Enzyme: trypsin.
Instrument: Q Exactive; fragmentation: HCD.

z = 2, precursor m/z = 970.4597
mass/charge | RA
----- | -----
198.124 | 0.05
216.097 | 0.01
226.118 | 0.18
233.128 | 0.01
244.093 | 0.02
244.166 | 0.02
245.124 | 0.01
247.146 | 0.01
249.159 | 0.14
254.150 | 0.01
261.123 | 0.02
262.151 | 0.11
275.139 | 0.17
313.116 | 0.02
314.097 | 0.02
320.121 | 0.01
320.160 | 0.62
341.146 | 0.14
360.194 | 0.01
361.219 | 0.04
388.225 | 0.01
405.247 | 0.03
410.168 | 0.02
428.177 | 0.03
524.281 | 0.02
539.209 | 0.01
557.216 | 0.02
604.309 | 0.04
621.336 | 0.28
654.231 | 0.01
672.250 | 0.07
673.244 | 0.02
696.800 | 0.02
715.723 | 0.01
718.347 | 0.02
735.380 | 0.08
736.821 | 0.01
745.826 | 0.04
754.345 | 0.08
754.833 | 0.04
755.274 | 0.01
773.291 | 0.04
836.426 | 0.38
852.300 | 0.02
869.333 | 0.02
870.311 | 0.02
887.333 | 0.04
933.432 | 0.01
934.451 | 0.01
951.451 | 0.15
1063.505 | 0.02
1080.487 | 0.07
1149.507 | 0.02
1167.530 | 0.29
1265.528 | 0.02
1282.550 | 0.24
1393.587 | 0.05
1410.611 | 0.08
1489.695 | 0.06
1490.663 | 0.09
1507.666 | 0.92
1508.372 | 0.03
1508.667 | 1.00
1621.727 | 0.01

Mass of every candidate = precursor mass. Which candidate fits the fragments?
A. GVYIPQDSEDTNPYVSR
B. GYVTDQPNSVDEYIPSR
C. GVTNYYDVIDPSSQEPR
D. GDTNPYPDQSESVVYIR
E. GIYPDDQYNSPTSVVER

Candidate A.

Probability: 99%
What each peak is: y13 iso1 1508.667; y13 1507.666; b3 320.160; y7 836.426; y10 1167.530; y5 621.336; y11 1282.550; internal PQ 226.118; y8 951.451; internal PQD 341.146; y2 262.151; y12 1410.611; y6 735.380; y9 1080.487; internal PQDSED 672.250; internal PQ-CO 198.124; y12-NH3 1393.587; y13-NH3(2+) 745.826; y5-NH3 604.309; y3 361.219; internal PQDS 428.177; internal QD 244.093; y11-NH3 1265.528; internal PQDSE 557.216; internal PY 261.123; y12-H2O(2+) 696.800; y6-NH3 718.347; y10-H2O 1149.507; y4 524.281; internal PYV 360.194; internal PY-CO 233.128; y2-NH3 245.124; y8-H2O 933.432; internal TN 216.097